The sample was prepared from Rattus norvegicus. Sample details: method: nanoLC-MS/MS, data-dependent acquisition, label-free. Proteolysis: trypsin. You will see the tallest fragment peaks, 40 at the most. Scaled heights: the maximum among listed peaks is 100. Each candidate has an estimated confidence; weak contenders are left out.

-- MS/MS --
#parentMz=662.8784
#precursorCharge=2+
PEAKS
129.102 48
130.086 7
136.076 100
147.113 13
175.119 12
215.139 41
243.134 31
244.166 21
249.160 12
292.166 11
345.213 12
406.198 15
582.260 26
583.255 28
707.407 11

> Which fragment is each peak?
147.113: y1 | 244.166: y2 | 345.213: y3 | 707.407: y6 | 243.134: b2 | 406.198: b3 | 129.102: y1-H2O | 130.086: y1-NH3 | 215.139: a2 | 292.166: internal YK | 136.076: imm. Y

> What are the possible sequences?
ELYLVAYKTPK [0.99]

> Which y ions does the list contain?
y1, y2, y3 and y6.

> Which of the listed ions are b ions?
b2 and b3.

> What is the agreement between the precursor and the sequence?
Computed m/z 662.8792, giving -1.2 ppm error.